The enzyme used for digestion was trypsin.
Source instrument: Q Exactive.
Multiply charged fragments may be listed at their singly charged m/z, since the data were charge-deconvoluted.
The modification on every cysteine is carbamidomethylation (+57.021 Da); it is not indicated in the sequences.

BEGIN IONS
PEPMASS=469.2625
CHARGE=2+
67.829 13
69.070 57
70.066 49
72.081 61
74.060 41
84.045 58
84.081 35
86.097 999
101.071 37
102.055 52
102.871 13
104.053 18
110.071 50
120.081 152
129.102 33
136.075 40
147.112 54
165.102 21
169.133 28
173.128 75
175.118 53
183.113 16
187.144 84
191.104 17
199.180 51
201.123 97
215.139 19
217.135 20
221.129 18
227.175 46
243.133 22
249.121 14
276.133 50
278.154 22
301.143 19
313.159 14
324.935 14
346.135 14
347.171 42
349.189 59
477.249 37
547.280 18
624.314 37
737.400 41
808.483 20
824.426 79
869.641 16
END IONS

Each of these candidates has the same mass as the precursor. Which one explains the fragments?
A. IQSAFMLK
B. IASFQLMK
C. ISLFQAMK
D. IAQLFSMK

(C)

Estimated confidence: 99%
Explained peaks: {"imm(Q-NH3)": 84.045, "imm(K-NH3)": 84.081, "imm(L/I)": 86.097, "imm(Q)": 101.071, "imm(M)": 104.053, "imm(F)": 120.081, "y(1)-H2O": 129.102, "y(1)": 147.112, "a(2)": 173.128, "b(2)-H2O": 183.113, "b(2)": 201.123, "int. FQ": 276.133, "y(2)": 278.154, "int. FQA": 347.171, "y(3)": 349.189, "y(4)": 477.249, "y(5)": 624.314, "y(6)": 737.400, "y(7)": 824.426}